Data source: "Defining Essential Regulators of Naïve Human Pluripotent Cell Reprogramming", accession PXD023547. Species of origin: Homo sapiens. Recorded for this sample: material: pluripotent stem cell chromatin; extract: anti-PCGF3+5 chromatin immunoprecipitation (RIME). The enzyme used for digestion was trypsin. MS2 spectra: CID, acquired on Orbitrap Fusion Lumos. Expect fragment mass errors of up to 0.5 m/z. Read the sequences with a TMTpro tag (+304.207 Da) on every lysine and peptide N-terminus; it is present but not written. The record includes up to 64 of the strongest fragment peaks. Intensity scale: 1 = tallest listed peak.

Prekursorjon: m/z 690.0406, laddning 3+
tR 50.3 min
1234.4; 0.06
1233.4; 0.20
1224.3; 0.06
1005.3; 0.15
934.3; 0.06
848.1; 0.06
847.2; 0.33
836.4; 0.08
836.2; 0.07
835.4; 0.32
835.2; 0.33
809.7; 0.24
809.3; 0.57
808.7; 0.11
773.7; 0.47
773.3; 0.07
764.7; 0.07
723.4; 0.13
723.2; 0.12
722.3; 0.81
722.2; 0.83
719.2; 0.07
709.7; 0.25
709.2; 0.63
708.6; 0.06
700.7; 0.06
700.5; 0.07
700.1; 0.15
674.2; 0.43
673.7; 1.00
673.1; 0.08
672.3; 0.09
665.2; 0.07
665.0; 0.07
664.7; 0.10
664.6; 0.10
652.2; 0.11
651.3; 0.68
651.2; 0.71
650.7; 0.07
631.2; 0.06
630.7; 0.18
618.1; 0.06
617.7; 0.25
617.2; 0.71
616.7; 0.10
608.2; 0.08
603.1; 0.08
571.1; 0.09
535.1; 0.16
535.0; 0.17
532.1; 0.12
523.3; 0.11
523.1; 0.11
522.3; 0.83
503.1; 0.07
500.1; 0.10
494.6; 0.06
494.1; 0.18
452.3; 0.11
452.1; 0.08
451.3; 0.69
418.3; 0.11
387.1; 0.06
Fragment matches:
673.7	b10^2
722.2	y4
522.3	y2
651.2	y3
617.2	b9^2
451.3	y1
709.2	b11^2
809.3	b13^2
773.7	b12^2
835.2	y5
847.2	b5
1233.4	b9
494.1	b7-H2O^2
535.0	b2
1005.3	b7
700.1	b11-H2O^2
532.1	y7^2
418.3	y5^2
664.6	b10-H2O^2
608.2	b9-H2O^2
503.1	b7^2
719.2	b4
764.7	b12-H2O^2
934.3	b6
848.1	b5+i
1234.4	b9+i
Shortlist:
1) DDPSQSAN(deam)LLAEAK (high)
Formula: C76[13C]14H148N18[15N]4O32; Calculated monoisotopic mass: 2067.0981 Da; Error: +0.9 ppm; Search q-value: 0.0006; From protein: Immunoglobulin G-binding protein A (spa, P38507); Measured neutral mass: 2067.100 Da; Order not shown by the fragments: D1-D2, P3-S4, N8-L9